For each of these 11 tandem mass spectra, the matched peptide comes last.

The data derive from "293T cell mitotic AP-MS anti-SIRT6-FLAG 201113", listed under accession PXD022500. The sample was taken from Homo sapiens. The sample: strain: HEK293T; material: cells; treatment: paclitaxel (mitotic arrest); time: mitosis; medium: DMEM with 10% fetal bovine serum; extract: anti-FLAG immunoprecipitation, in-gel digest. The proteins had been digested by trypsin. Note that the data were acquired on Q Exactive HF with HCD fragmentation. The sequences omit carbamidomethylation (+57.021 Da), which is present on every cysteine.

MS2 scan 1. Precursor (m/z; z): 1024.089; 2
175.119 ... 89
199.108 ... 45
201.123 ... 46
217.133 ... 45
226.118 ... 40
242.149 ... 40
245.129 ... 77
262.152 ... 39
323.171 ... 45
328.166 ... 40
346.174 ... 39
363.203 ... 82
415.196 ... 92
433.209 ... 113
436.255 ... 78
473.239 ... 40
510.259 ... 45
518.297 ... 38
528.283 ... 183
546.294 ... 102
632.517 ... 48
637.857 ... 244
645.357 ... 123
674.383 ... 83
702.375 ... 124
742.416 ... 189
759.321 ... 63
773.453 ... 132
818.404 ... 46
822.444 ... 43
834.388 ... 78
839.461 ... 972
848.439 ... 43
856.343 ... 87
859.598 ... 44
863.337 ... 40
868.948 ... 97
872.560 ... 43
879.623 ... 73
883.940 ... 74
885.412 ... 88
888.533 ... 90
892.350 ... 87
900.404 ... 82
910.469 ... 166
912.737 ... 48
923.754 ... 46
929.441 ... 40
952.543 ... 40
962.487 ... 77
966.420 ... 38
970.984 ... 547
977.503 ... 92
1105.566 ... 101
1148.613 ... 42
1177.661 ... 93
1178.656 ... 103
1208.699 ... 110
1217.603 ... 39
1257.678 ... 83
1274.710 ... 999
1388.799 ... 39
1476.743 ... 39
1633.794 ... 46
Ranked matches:
- VKPTFSLPPQLPPPVNTSK	0.90
Annotated peaks:
645.357 → y6+
742.416 → y7+
839.461 → y8+
952.543 → y9+
1177.661 → y11+
1274.710 → y12+
637.857 → y12++
773.453 → b7+
1208.699 → b11+
822.444 → y8-NH3+
1257.678 → y12-NH3+
199.108 → PT internal
201.123 → SL internal
226.118 → PQ internal
242.149 → QL internal
323.171 → PPQ internal
328.166 → PTF-H2O internal
346.174 → PTF internal
433.209 → PTFS internal
436.255 → LPPQ internal
546.294 → PTFSL internal
1178.656 → y11+ isotope

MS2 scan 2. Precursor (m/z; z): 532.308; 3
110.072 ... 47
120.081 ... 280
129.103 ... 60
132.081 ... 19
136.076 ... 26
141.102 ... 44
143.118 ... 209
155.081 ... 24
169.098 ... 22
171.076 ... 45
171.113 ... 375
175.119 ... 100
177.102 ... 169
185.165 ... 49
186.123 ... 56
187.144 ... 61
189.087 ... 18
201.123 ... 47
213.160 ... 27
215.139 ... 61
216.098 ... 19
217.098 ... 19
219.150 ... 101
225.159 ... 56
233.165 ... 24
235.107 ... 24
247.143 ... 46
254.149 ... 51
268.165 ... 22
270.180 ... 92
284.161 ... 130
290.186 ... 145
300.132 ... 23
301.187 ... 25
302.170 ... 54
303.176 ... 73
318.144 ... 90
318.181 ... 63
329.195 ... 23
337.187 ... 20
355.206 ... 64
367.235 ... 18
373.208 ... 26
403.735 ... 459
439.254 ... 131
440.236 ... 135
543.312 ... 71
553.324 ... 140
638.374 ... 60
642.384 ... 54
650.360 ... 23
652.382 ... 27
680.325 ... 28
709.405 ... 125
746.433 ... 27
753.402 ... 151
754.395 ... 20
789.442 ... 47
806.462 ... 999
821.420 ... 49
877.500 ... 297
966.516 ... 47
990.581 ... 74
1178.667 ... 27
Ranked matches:
- VAVFSTLAPGVLHGAR	0.99
Annotated peaks:
175.119 → y1+
303.176 → y3+
440.236 → y4+
553.324 → y5+
652.382 → y6+
709.405 → y7+
355.206 → y7++
806.462 → y8+
403.735 → y8++
877.500 → y9+
439.254 → y9++
990.581 → y10+
1178.667 → y12+
171.113 → b2+
270.180 → b3+
789.442 → b8+
318.181 → y6-NH3++
143.118 → a2+
141.102 → AP-CO internal
155.081 → PG internal
169.098 → AP internal
171.076 → ST-H2O internal
185.165 → VL-CO internal
187.144 → TL-CO internal
189.087 → ST internal
213.160 → VL internal
215.139 → TL internal
217.098 → FS-H2O internal
219.150 → VF-CO internal
235.107 → FS internal
247.143 → VF internal
254.149 → PGV internal
284.161 → STL-H2O internal
302.170 → STL internal
367.235 → PGVL internal
373.208 → STLA internal
110.072 → imm H
120.081 → imm F

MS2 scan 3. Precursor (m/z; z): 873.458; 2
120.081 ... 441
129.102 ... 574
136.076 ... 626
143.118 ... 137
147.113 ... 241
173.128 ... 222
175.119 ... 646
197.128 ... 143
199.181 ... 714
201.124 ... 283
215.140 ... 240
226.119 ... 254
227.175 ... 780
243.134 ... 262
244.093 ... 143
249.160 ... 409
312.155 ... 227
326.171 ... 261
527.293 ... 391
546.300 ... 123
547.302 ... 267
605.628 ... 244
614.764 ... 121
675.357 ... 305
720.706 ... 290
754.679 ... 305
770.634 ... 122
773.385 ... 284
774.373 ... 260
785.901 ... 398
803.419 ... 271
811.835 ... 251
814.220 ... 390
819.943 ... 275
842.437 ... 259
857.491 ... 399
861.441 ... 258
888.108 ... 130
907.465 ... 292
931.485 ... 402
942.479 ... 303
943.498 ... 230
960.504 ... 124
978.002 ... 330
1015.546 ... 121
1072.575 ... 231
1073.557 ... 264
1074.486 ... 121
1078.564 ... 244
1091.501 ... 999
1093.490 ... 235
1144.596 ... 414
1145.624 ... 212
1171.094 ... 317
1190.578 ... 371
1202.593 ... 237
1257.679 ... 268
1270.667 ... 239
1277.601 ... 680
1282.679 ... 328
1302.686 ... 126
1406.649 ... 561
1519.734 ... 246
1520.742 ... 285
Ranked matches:
- ILLESVCQQQSWVR	0.99
Annotated peaks:
175.119 → y1+
547.302 → y4+
675.357 → y5+
803.419 → y6+
931.485 → y7+
1091.501 → y8+
1190.578 → y9+
1277.601 → y10+
1406.649 → y11+
1519.734 → y12+
227.175 → b2+
943.498 → b8+
1074.486 → y8-NH3+
199.181 → a2+
1520.742 → y12+ isotope

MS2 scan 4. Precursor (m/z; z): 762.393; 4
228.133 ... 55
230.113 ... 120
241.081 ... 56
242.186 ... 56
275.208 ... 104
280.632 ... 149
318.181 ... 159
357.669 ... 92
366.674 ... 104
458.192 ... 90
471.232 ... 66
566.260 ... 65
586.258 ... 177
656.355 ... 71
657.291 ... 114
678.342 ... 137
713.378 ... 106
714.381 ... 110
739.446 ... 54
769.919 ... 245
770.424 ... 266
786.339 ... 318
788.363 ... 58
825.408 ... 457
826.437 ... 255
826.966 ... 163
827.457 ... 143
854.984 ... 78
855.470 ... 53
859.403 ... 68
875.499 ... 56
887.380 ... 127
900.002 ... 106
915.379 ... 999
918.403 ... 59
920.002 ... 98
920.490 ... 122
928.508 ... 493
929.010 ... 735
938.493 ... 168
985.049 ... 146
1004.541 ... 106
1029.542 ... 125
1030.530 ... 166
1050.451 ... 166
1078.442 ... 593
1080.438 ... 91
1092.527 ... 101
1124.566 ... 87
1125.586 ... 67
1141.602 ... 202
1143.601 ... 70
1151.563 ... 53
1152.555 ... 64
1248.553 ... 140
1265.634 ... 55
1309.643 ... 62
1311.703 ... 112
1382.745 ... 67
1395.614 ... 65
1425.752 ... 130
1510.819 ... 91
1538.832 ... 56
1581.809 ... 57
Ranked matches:
- GRQEDAEEYLGFILNGLHEEMLNLKK	0.99
Annotated peaks:
275.208 → y2+
875.499 → y7+
1004.541 → y8+
1141.602 → y9+
1311.703 → y11+
656.355 → y11++
1425.752 → y12+
713.378 → y12++
1538.832 → y13+
769.919 → y13++
900.002 → y15++
928.508 → y16++
985.049 → y17++
471.232 → b4+
586.258 → b5+
657.291 → b6+
786.339 → b7+
915.379 → b8+
458.192 → b8++
1078.442 → b9+
1248.553 → b11+
1395.614 → b12+
1124.566 → y9-NH3+
920.002 → y16-NH3++
859.403 → b15-H2O++
887.380 → a8+
1050.451 → a9+
228.133 → LN internal
242.186 → LK internal
318.181 → LGF internal
770.424 → y13++ isotope
929.010 → y16++ isotope

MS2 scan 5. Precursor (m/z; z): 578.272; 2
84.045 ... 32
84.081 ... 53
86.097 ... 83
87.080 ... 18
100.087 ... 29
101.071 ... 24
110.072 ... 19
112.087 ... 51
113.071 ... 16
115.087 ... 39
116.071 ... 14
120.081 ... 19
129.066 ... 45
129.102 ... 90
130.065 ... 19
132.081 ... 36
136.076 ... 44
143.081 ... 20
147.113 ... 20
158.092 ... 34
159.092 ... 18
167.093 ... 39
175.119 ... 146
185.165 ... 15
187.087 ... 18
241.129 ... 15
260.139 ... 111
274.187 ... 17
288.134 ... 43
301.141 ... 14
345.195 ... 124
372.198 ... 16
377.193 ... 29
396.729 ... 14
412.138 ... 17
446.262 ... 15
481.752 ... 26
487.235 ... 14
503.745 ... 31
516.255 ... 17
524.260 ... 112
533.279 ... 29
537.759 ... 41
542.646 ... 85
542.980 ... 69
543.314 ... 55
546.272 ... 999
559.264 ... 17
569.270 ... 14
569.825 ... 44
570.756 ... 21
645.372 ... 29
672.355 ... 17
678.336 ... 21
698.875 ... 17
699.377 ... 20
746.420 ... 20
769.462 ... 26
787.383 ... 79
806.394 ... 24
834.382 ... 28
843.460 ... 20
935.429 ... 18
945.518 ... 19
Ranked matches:
- TWDRFQM[+15.9949]R	0.90
Annotated peaks:
175.119 → y1+
377.193 → y5++
288.134 → b2+
559.264 → b4+
834.382 → b6+
158.092 → y1-NH3+
533.279 → y4-CH4SO+
345.195 → y5-CH4SO++
260.139 → a2+
806.394 → a6+
546.272 → precursor-CH4SO++
569.270 → precursor-H2O++
84.045 → imm Q-NH3
101.071 → imm Q
112.087 → imm R-NH3
120.081 → imm F
159.092 → imm W

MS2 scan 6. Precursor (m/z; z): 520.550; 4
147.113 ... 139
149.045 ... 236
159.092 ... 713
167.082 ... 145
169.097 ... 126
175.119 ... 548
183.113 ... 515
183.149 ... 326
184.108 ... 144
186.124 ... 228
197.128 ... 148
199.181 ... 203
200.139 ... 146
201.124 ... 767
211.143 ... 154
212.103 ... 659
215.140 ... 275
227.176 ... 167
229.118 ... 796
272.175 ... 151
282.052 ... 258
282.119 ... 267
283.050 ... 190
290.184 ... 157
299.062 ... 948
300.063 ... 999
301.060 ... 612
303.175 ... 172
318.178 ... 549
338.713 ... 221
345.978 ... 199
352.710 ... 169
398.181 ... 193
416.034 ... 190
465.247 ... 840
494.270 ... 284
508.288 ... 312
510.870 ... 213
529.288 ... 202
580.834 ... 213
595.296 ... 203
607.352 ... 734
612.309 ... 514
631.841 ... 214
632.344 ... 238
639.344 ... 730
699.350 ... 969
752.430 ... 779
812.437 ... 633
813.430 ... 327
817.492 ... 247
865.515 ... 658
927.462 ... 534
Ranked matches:
- LLSHGVPLPNWLINSYKK	0.99
Annotated peaks:
147.113 → y1+
639.344 → y5+
752.430 → y6+
865.515 → y7+
631.841 → y10++
227.176 → b2+
508.288 → b5+
607.352 → b6+
352.710 → b7++
817.492 → b8+
199.181 → a2+
282.119 → SHG internal
398.181 → PNW internal
159.092 → imm W
632.344 → y10++ isotope

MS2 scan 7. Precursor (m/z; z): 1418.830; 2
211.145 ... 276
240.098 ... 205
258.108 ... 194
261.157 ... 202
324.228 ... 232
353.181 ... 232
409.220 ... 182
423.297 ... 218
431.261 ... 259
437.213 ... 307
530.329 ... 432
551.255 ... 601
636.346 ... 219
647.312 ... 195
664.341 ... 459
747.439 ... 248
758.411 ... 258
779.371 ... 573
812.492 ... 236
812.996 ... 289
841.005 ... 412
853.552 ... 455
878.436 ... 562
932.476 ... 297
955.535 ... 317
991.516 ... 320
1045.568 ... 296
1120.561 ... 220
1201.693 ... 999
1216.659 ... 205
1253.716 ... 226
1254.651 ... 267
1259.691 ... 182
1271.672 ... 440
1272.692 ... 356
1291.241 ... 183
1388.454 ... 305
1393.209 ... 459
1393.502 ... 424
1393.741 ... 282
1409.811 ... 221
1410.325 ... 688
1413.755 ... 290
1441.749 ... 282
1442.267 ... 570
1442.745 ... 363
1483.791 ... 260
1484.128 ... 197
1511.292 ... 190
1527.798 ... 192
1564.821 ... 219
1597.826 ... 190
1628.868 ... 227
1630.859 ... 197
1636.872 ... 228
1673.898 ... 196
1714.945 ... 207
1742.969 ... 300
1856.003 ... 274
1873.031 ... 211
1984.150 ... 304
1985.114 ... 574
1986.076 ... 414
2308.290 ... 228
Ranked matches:
- EQLELFQNIRPLFINKPLIVVANK	0.90
Annotated peaks:
261.157 → y2+
431.261 → y4+
530.329 → y5+
853.552 → y8+
258.108 → b2+
1271.672 → b10+
1628.868 → b13+
1856.003 → b15+
240.098 → b2-H2O+
353.181 → b3-H2O+
1254.651 → b10-NH3+
1409.811 → precursor-H2O++
324.228 → PLI internal
423.297 → PLIV internal
1410.325 → precursor-H2O++ isotope

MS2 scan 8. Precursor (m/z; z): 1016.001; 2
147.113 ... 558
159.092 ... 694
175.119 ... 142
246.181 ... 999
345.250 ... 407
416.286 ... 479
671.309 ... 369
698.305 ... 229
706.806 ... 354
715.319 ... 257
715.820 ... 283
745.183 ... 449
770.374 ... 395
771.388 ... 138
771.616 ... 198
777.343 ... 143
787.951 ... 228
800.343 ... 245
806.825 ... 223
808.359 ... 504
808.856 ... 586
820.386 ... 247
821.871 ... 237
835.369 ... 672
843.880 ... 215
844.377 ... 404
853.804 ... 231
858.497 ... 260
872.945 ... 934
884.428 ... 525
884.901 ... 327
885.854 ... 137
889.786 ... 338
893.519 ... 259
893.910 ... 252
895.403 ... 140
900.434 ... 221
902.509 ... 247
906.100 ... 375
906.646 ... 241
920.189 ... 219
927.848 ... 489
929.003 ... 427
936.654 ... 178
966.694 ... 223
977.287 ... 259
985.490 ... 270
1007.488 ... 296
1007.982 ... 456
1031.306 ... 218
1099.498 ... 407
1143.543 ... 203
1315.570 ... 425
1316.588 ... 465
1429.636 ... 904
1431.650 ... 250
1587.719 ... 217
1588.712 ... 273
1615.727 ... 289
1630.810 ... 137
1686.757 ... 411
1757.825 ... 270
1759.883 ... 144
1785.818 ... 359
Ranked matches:
- GGGDIRDVNTNSENWAVVK	0.99
Annotated peaks:
147.113 → y1+
246.181 → y2+
345.250 → y3+
416.286 → y4+
872.945 → y15++
671.309 → b7+
770.374 → b8+
884.428 → b9+
1099.498 → b11+
1315.570 → b13+
1429.636 → b14+
715.319 → b14++
1615.727 → b15+
808.359 → b15++
1686.757 → b16+
843.880 → b16++
1785.818 → b17+
706.806 → b14-NH3++
835.369 → b16-NH3++
884.901 → b17-NH3++
1587.719 → a15+
1757.825 → a17+
1007.488 → precursor-NH3++
159.092 → imm W
715.820 → b14++ isotope
808.856 → b15++ isotope
844.377 → b16++ isotope
1007.982 → precursor-NH3++ isotope
1588.712 → a15+ isotope

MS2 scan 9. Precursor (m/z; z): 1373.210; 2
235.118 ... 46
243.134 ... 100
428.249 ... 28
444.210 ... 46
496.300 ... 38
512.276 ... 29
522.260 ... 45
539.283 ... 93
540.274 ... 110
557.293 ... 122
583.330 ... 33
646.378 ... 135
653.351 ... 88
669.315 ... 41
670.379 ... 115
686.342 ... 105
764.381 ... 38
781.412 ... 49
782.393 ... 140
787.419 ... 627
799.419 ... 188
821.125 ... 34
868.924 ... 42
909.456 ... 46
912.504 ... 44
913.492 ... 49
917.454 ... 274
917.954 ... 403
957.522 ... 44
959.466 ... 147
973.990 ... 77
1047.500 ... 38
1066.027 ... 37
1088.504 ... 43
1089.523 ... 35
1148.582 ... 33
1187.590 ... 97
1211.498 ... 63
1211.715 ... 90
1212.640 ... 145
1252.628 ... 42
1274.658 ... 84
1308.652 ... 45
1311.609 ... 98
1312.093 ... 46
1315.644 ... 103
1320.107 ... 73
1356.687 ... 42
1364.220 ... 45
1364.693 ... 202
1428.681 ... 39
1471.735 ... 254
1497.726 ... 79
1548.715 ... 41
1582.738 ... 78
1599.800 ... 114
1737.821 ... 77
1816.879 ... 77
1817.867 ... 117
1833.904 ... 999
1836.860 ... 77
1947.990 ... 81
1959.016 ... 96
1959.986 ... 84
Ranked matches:
- LELSNLEIPHQGVQVEGDGFSHAIR	0.99
Annotated peaks:
496.300 → y4+
583.330 → y5+
787.419 → y7+
959.466 → y9+
1088.504 → y10+
1187.590 → y11+
1315.644 → y12+
1471.735 → y14+
1599.800 → y15+
868.924 → y16++
1833.904 → y17+
917.454 → y17++
973.990 → y18++
243.134 → b2+
557.293 → b5+
670.379 → b6+
799.419 → b7+
912.504 → b8+
1274.658 → b11+
1582.738 → y15-NH3+
1816.879 → y17-NH3+
539.283 → b5-H2O+
540.274 → b5-NH3+
653.351 → b6-NH3+
781.412 → b7-H2O+
782.393 → b7-NH3+
1364.693 → precursor-NH3++
235.118 → PH internal
428.249 → LSNL internal
444.210 → ELSN internal
917.954 → y17++ isotope
1817.867 → y17-NH3+ isotope

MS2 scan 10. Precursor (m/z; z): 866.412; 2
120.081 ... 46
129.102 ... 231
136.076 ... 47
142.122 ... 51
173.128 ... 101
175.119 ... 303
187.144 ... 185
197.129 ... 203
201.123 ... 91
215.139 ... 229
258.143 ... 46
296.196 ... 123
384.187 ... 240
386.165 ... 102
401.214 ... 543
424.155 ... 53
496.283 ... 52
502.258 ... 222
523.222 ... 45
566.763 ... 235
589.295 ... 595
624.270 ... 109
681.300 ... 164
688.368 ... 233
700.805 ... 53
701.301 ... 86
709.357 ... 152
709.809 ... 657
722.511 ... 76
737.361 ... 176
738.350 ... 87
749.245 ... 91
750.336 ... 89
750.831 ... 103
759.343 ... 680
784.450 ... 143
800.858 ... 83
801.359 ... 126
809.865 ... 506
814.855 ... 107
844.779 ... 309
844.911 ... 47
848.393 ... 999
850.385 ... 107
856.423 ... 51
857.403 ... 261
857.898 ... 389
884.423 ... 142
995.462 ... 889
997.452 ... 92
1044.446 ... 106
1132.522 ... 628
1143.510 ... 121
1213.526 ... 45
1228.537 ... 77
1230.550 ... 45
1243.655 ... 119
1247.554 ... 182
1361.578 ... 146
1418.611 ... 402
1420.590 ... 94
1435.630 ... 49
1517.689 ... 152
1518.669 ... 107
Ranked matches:
- ITVGNDHFCVSTPER	0.99
Annotated peaks:
175.119 → y1+
401.214 → y3+
502.258 → y4+
589.295 → y5+
688.368 → y6+
848.393 → y7+
995.462 → y8+
1132.522 → y9+
566.763 → y9++
1247.554 → y10+
624.270 → y10++
1361.578 → y11+
681.300 → y11++
1418.611 → y12+
709.809 → y12++
1517.689 → y13+
759.343 → y13++
809.865 → y14++
215.139 → b2+
737.361 → b7+
884.423 → b8+
1044.446 → b9+
1143.510 → b10+
1230.550 → b11+
384.187 → y3-NH3+
700.805 → y12-H2O++
701.301 → y12-NH3++
750.336 → y13-H2O++
750.831 → y13-NH3++
800.858 → y14-H2O++
801.359 → y14-NH3++
197.129 → b2-H2O+
296.196 → b3-H2O+
1213.526 → b11-NH3+
187.144 → a2+
709.357 → a7+
857.403 → precursor-H2O++
857.898 → precursor-NH3++
173.128 → TV-CO internal
201.123 → TV internal
258.143 → TVG internal
386.165 → VGND internal
424.155 → GNDH internal
120.081 → imm F

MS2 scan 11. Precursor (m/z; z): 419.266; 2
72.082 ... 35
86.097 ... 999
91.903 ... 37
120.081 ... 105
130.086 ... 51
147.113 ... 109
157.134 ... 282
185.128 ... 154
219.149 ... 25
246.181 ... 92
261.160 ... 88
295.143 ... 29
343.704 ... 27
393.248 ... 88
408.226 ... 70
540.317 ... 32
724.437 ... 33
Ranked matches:
- LALFFVK	0.99
Annotated peaks:
147.113 → y1+
246.181 → y2+
393.248 → y3+
540.317 → y4+
724.437 → y6+
185.128 → b2+
130.086 → y1-NH3+
157.134 → a2+
261.160 → LF internal
295.143 → FF internal
408.226 → LFF internal
72.082 → imm V
86.097 → imm L/I
120.081 → imm F